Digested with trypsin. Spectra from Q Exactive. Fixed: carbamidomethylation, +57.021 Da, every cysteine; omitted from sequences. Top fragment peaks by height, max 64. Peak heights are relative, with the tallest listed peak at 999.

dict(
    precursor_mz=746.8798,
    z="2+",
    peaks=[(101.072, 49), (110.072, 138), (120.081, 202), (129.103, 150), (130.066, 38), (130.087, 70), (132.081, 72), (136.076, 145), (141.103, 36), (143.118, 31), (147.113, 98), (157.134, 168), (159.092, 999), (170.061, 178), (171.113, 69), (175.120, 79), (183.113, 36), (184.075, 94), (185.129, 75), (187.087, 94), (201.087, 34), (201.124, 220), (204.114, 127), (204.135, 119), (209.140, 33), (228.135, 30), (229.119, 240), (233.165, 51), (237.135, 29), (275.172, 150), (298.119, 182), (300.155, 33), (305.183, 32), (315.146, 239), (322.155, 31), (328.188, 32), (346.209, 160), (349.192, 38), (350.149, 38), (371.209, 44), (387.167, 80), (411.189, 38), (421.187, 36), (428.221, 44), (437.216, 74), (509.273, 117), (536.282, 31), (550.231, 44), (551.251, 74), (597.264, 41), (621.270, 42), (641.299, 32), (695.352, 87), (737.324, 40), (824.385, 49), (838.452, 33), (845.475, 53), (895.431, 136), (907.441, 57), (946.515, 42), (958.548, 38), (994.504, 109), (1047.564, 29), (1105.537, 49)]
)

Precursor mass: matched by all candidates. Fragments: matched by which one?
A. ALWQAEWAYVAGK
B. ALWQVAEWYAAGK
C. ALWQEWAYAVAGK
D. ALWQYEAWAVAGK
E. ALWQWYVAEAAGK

B, ALWQVAEWYAAGK. How many b and y ions match? 6 for A, 10 for B, 6 for C, 6 for D and 7 for E.

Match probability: 99%
Identified fragments: 101.072 imm. Q; 129.103 y1-18; 130.087 y1-17; 136.076 imm. Y; 143.118 internal-VA-28; 147.113 y1; 157.134 a2; 159.092 imm. W; 171.113 internal-VA; 185.129 b2; 201.087 internal-AE; 204.135 y2; 228.135 internal-QV; 275.172 y3; 300.155 internal-VAE; 315.146 internal-WQ; 322.155 internal-WY-28; 346.209 y4; 350.149 internal-WY; 371.209 b3; 387.167 internal-AEW; 421.187 internal-WYA; 509.273 y5; 550.231 internal-AEWY; 695.352 y6; 895.431 y8; 994.504 y9; 1105.537 y10-17